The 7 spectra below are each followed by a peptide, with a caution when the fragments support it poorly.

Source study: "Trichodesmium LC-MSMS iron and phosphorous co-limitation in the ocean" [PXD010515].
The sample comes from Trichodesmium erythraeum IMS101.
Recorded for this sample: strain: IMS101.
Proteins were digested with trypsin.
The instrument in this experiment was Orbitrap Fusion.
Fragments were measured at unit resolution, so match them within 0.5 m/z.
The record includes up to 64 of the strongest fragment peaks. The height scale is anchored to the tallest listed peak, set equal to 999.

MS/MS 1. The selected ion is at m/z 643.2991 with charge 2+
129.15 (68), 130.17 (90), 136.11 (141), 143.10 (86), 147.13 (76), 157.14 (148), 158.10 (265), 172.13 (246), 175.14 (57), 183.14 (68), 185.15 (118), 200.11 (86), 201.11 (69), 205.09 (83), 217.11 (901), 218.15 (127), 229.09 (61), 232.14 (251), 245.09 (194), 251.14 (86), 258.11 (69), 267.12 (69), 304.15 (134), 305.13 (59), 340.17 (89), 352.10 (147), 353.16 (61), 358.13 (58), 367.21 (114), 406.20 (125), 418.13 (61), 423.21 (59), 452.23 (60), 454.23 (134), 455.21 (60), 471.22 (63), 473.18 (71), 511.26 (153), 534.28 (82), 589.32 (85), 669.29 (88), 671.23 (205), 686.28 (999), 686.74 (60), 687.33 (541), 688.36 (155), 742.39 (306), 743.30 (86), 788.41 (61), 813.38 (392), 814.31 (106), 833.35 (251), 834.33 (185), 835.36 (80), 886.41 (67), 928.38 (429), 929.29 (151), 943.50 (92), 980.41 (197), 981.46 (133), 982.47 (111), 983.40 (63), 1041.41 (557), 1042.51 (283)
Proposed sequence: MILDAAC(cam)GSGYK (99%)
Monoisotopic mass: 1284.5842 Da; Precursor mass error: -0.5 ppm; Bonds covered: 9 of 11
Fragment matches:
129.15 68 y(1)-H2O
130.17 90 y(1)-NH3
136.11 141 Imm-Y
143.10 86 n/a
147.13 76 y(1)
157.14 148 n/a
158.10 265 n/a
172.13 246 n/a
175.14 57 n/a
183.14 68 n/a
185.15 118 n/a
200.11 86 n/a
201.11 69 n/a
205.09 83 n/a
217.11 901 a(2)
218.15 127 n/a
229.09 61 n/a
232.14 251 n/a
245.09 194 b(2)
251.14 86 n/a
258.11 69 n/a
267.12 69 n/a
304.15 134 n/a
305.13 59 n/a
340.17 89 b(3)-H2O
352.10 147 n/a
353.16 61 n/a
358.13 58 b(3)
367.21 114 y(3)
406.20 125 n/a
418.13 61 n/a
423.21 59 n/a
452.23 60 n/a
454.23 134 y(4)
455.21 60 n/a
471.22 63 n/a
473.18 71 b(4)
511.26 153 y(5)
534.28 82 n/a
589.32 85 n/a
669.29 88 n/a
671.23 205 y(6)
686.28 999 n/a
686.74 60 n/a
687.33 541 n/a
688.36 155 n/a
742.39 306 y(7)
743.30 86 y(7) 13C
788.41 61 n/a
813.38 392 y(8)
814.31 106 n/a
833.35 251 n/a
834.33 185 n/a
835.36 80 n/a
886.41 67 n/a
928.38 429 y(9)
929.29 151 y(9) 13C
943.50 92 n/a
980.41 197 n/a
981.46 133 n/a
982.47 111 n/a
983.40 63 n/a
1041.41 557 y(10)
1042.51 283 y(10) 13C

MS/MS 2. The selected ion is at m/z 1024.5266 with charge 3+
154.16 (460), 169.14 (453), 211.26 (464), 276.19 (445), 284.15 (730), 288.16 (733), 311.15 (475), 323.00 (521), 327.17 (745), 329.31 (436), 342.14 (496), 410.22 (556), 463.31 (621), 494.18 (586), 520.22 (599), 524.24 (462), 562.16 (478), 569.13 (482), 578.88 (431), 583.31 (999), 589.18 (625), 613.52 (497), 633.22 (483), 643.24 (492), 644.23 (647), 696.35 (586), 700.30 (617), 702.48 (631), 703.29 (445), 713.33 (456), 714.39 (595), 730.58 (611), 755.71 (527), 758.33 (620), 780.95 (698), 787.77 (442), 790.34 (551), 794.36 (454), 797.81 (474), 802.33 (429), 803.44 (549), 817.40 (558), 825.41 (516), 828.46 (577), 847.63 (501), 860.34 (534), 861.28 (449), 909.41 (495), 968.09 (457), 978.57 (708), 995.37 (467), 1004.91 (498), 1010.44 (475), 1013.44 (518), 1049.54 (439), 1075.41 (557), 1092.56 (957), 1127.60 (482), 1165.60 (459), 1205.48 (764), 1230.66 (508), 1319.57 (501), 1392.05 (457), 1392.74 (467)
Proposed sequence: IPGIGEPLLMAFGINDNNINSTGLMAVGSR (60%)
Fragment matches:
154.16 460 n/a
169.14 453 n/a
211.26 464 n/a
276.19 445 n/a
284.15 730 n/a
288.16 733 n/a
311.15 475 n/a
323.00 521 n/a
327.17 745 n/a
329.31 436 n/a
342.14 496 n/a
410.22 556 n/a
463.31 621 n/a
494.18 586 n/a
520.22 599 n/a
524.24 462 n/a
562.16 478 n/a
569.13 482 n/a
578.88 431 n/a
583.31 999 n/a
589.18 625 n/a
613.52 497 n/a
633.22 483 n/a
643.24 492 n/a
644.23 647 n/a
696.35 586 n/a
700.30 617 n/a
702.48 631 n/a
703.29 445 n/a
713.33 456 n/a
714.39 595 n/a
730.58 611 n/a
755.71 527 n/a
758.33 620 n/a
780.95 698 n/a
787.77 442 n/a
790.34 551 y(8)
794.36 454 n/a
797.81 474 n/a
802.33 429 n/a
803.44 549 n/a
817.40 558 n/a
825.41 516 n/a
828.46 577 n/a
847.63 501 n/a
860.34 534 n/a
861.28 449 n/a
909.41 495 n/a
968.09 457 n/a
978.57 708 y(10)
995.37 467 n/a
1004.91 498 n/a
1010.44 475 n/a
1013.44 518 n/a
1049.54 439 n/a
1075.41 557 n/a
1092.56 957 y(11) or b(11)
1127.60 482 n/a
1165.60 459 n/a
1205.48 764 y(12)
1230.66 508 n/a
1319.57 501 y(13)
1392.05 457 n/a
1392.74 467 n/a

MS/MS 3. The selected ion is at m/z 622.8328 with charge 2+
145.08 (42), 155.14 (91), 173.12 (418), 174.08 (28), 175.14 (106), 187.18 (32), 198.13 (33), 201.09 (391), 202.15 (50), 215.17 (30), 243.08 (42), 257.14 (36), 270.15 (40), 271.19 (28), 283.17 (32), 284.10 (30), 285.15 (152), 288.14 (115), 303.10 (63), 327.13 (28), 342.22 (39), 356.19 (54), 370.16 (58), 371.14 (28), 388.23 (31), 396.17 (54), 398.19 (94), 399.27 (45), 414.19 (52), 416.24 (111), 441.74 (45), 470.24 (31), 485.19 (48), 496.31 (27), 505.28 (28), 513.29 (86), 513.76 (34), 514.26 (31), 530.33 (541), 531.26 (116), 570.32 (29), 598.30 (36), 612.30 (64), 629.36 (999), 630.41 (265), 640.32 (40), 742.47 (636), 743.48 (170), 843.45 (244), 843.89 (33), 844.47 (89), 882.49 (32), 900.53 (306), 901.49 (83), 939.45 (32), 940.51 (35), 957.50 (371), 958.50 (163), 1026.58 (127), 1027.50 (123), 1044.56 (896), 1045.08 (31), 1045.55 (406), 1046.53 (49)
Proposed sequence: AESGGTIVNQLR (99%)
Monoisotopic mass: 1243.6521 Da; Precursor mass error: -0.8 ppm; Bonds covered: 9 of 11
Fragment matches:
145.08 42 n/a
155.14 91 n/a
173.12 418 a(2)
174.08 28 n/a
175.14 106 y(1)
187.18 32 n/a
198.13 33 n/a
201.09 391 b(2)
202.15 50 n/a
215.17 30 n/a
243.08 42 n/a
257.14 36 n/a
270.15 40 n/a
271.19 28 n/a
283.17 32 n/a
284.10 30 n/a
285.15 152 n/a
288.14 115 b(3) or y(2)
303.10 63 n/a
327.13 28 b(4)-H2O
342.22 39 n/a
356.19 54 n/a
370.16 58 n/a
371.14 28 n/a
388.23 31 n/a
396.17 54 n/a
398.19 94 y(3)-H2O
399.27 45 n/a
414.19 52 n/a
416.24 111 y(3)
441.74 45 n/a
470.24 31 n/a
485.19 48 b(6)-H2O
496.31 27 n/a
505.28 28 n/a
513.29 86 y(4)-NH3
513.76 34 n/a
514.26 31 n/a
530.33 541 y(4)
531.26 116 y(4) 13C
570.32 29 n/a
598.30 36 b(7)-H2O
612.30 64 y(5)-NH3
629.36 999 y(5)
630.41 265 y(5) 13C
640.32 40 n/a
742.47 636 y(6)
743.48 170 y(6) 13C
843.45 244 y(7)
843.89 33 n/a
844.47 89 n/a
882.49 32 y(8)-H2O
900.53 306 y(8)
901.49 83 y(8) 13C
939.45 32 n/a
940.51 35 n/a
957.50 371 y(9)
958.50 163 y(9) 13C
1026.58 127 y(10)-H2O
1027.50 123 n/a
1044.56 896 y(10)
1045.08 31 n/a
1045.55 406 n/a
1046.53 49 n/a

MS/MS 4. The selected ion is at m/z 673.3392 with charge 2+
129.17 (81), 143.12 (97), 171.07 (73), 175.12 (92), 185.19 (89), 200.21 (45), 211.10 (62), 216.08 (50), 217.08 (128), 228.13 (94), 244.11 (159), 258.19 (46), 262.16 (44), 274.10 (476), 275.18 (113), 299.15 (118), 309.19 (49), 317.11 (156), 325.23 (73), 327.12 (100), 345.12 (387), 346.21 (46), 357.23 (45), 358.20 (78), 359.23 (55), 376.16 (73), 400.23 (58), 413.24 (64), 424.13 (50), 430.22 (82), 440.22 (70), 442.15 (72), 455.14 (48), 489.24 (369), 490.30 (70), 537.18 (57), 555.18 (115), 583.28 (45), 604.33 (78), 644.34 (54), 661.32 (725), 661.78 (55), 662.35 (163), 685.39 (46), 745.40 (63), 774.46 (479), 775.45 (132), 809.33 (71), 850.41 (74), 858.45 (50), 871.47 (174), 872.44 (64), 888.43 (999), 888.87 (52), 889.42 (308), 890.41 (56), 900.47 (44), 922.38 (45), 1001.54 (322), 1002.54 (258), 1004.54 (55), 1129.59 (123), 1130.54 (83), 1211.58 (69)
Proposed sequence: TDGAINLGDLNSR (99%)
Monoisotopic mass: 1344.6634 Da; Precursor mass error: +0.4 ppm; Bonds covered: 11 of 12
Fragment matches:
129.17 81 n/a
143.12 97 n/a
171.07 73 n/a
175.12 92 y(1)
185.19 89 n/a
200.21 45 n/a
211.10 62 n/a
216.08 50 n/a
217.08 128 b(2)
228.13 94 n/a
244.11 159 y(2)-H2O
258.19 46 n/a
262.16 44 y(2)
274.10 476 b(3)
275.18 113 n/a
299.15 118 n/a
309.19 49 n/a
317.11 156 a(4)
325.23 73 n/a
327.12 100 b(4)-H2O
345.12 387 b(4)
346.21 46 n/a
357.23 45 n/a
358.20 78 y(3)-H2O
359.23 55 n/a
376.16 73 y(3)
400.23 58 n/a
413.24 64 n/a
424.13 50 n/a
430.22 82 a(5)
440.22 70 b(5)-H2O
442.15 72 n/a
455.14 48 n/a
489.24 369 y(4)
490.30 70 y(4) 13C
537.18 57 n/a
555.18 115 b(6)-NH3
583.28 45 n/a
604.33 78 y(5)
644.34 54 y(6)-NH3
661.32 725 y(6)
661.78 55 n/a
662.35 163 n/a
685.39 46 b(7)
745.40 63 n/a
774.46 479 y(7)
775.45 132 y(7) 13C
809.33 71 n/a
850.41 74 n/a
858.45 50 n/a
871.47 174 y(8)-NH3
872.44 64 y(8)-NH3 13C
888.43 999 y(8)
888.87 52 n/a
889.42 308 n/a
890.41 56 n/a
900.47 44 n/a
922.38 45 n/a
1001.54 322 y(9)
1002.54 258 y(9) 13C
1004.54 55 n/a
1129.59 123 y(11)
1130.54 83 y(11) 13C
1211.58 69 n/a

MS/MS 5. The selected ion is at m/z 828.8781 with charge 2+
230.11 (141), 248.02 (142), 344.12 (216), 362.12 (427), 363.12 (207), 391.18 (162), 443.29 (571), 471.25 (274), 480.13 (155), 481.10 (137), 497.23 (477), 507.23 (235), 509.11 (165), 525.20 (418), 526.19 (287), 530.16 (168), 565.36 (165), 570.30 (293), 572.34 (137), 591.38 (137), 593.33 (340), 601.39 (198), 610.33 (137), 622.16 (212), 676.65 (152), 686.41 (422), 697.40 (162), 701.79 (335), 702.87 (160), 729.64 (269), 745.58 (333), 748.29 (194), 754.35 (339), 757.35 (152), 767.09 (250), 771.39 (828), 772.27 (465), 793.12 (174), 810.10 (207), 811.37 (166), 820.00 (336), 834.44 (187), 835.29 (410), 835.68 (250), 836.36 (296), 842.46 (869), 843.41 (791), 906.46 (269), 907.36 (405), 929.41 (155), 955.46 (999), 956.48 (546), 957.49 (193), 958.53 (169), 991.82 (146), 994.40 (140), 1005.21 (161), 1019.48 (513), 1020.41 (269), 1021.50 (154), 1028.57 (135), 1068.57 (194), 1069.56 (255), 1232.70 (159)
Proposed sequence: C(cam)SNYIIAGGVDNAM(ox)R (90%)
Monoisotopic mass: 1655.7396 Da; Precursor mass error: +1.2 ppm; Bonds covered: 7 of 14
Fragment matches:
230.11 141 b(2)-H2O
248.02 142 b(2)
344.12 216 b(3)-H2O
362.12 427 b(3)
363.12 207 n/a
391.18 162 n/a
443.29 571 n/a
471.25 274 n/a
480.13 155 n/a
481.10 137 n/a
497.23 477 n/a
507.23 235 y(4) or b(4)-H2O
509.11 165 n/a
525.20 418 b(4)
526.19 287 n/a
530.16 168 n/a
565.36 165 n/a
570.30 293 n/a
572.34 137 n/a
591.38 137 n/a
593.33 340 n/a
601.39 198 n/a
610.33 137 a(5)
622.16 212 y(5)
676.65 152 n/a
686.41 422 n/a
697.40 162 n/a
701.79 335 n/a
702.87 160 n/a
729.64 269 n/a
745.58 333 n/a
748.29 194 n/a
754.35 339 n/a
757.35 152 n/a
767.09 250 n/a
771.39 828 n/a
772.27 465 n/a
793.12 174 n/a
810.10 207 n/a
811.37 166 n/a
820.00 336 p-H2O^2+
834.44 187 n/a
835.29 410 y(8)
835.68 250 n/a
836.36 296 n/a
842.46 869 n/a
843.41 791 n/a
906.46 269 y(9)
907.36 405 n/a
929.41 155 n/a
955.46 999 n/a
956.48 546 n/a
957.49 193 n/a
958.53 169 n/a
991.82 146 n/a
994.40 140 n/a
1005.21 161 n/a
1019.48 513 y(10)
1020.41 269 y(10) 13C
1021.50 154 n/a
1028.57 135 n/a
1068.57 194 n/a
1069.56 255 n/a
1232.70 159 n/a

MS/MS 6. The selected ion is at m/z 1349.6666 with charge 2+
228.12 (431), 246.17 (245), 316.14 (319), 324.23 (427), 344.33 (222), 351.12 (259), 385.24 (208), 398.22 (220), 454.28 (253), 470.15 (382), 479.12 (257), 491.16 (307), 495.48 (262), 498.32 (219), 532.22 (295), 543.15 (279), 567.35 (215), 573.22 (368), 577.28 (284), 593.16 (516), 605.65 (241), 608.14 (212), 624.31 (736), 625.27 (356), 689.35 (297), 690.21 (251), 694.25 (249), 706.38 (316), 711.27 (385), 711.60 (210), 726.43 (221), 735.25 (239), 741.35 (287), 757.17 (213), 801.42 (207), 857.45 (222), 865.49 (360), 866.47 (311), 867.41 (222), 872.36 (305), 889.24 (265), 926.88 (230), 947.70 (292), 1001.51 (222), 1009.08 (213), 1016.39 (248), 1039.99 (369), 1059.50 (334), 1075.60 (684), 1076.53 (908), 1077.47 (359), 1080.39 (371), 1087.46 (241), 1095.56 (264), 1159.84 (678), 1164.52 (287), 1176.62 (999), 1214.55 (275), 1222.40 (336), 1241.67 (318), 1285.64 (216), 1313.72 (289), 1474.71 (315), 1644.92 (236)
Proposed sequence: GYAQAMIC(cam)GGTESPVTPLGLAGFSSVK (90%)
Monoisotopic mass: 2697.3142 Da; Precursor mass error: +1.6 ppm; Bonds covered: 8 of 26
Fragment matches:
228.12 431 y(2)-H2O
246.17 245 y(2)
316.14 319 y(3)-NH3
324.23 427 n/a
344.33 222 n/a
351.12 259 n/a
385.24 208 n/a
398.22 220 n/a
454.28 253 n/a
470.15 382 n/a
479.12 257 n/a
491.16 307 b(5)
495.48 262 n/a
498.32 219 n/a
532.22 295 n/a
543.15 279 n/a
567.35 215 y(5)
573.22 368 n/a
577.28 284 n/a
593.16 516 n/a
605.65 241 n/a
608.14 212 n/a
624.31 736 y(6)
625.27 356 y(6) 13C
689.35 297 n/a
690.21 251 n/a
694.25 249 n/a
706.38 316 n/a
711.27 385 n/a
711.60 210 n/a
726.43 221 n/a
735.25 239 b(7)
741.35 287 n/a
757.17 213 n/a
801.42 207 n/a
857.45 222 n/a
865.49 360 y(9)
866.47 311 n/a
867.41 222 n/a
872.36 305 n/a
889.24 265 n/a
926.88 230 n/a
947.70 292 n/a
1001.51 222 n/a
1009.08 213 n/a
1016.39 248 n/a
1039.99 369 n/a
1059.50 334 n/a
1075.60 684 y(11)
1076.53 908 n/a
1077.47 359 n/a
1080.39 371 n/a
1087.46 241 n/a
1095.56 264 y(22)-H2O^2+
1159.84 678 n/a
1164.52 287 n/a
1176.62 999 y(12)
1214.55 275 n/a
1222.40 336 b(12)-NH3
1241.67 318 n/a
1285.64 216 n/a
1313.72 289 n/a
1474.71 315 n/a
1644.92 236 n/a

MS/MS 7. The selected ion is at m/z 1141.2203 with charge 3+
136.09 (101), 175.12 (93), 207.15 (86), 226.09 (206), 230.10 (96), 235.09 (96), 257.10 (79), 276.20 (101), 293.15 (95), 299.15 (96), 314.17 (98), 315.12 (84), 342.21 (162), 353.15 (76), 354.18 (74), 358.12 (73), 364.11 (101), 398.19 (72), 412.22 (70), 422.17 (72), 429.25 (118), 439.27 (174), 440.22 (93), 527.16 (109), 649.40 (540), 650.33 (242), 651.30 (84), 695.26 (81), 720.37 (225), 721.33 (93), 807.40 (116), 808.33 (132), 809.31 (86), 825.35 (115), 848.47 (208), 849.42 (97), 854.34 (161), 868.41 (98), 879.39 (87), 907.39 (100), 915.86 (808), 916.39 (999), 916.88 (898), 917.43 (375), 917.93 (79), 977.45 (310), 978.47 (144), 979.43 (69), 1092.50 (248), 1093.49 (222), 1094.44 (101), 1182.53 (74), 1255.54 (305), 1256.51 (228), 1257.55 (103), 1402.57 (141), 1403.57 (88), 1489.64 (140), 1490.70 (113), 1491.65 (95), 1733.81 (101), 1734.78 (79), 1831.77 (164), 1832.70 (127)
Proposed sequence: SFYEANLALTQQPQPPFSFYDEQAPIYTR (99%)
Monoisotopic mass: 3420.6303 Da; Precursor mass error: +2.6 ppm; Bonds covered: 16 of 28
Fragment matches:
136.09 101 Imm-Y
175.12 93 y(1)
207.15 86 a(2)
226.09 206 n/a
230.10 96 n/a
235.09 96 b(2)
257.10 79 n/a
276.20 101 y(2)
293.15 95 n/a
299.15 96 n/a
314.17 98 n/a
315.12 84 n/a
342.21 162 n/a
353.15 76 n/a
354.18 74 n/a
358.12 73 n/a
364.11 101 n/a
398.19 72 b(3)
412.22 70 n/a
422.17 72 y(3)-NH3
429.25 118 n/a
439.27 174 y(3)
440.22 93 n/a
527.16 109 b(4)
649.40 540 y(5)
650.33 242 y(5) 13C
651.30 84 n/a
695.26 81 b(6)-NH3
720.37 225 y(6)
721.33 93 y(6) 13C
807.40 116 b(7)-H2O
808.33 132 b(7)-NH3
809.31 86 b(7)-NH3 13C
825.35 115 b(7)
848.47 208 y(7)
849.42 97 y(7) 13C
854.34 161 n/a
868.41 98 a(8)
879.39 87 b(8)-NH3
907.39 100 y(15)-NH3^2+ or y(15)-H2O^2+
915.86 808 n/a
916.39 999 y(15)^2+
916.88 898 n/a
917.43 375 n/a
917.93 79 n/a
977.45 310 y(8)
978.47 144 y(8) 13C
979.43 69 n/a
1092.50 248 n/a
1093.49 222 n/a
1094.44 101 n/a
1182.53 74 n/a
1255.54 305 y(10)
1256.51 228 y(10) 13C
1257.55 103 n/a
1402.57 141 y(11)
1403.57 88 y(11) 13C
1489.64 140 y(12)
1490.70 113 y(12) 13C
1491.65 95 n/a
1733.81 101 y(14)
1734.78 79 y(14) 13C
1831.77 164 n/a
1832.70 127 n/a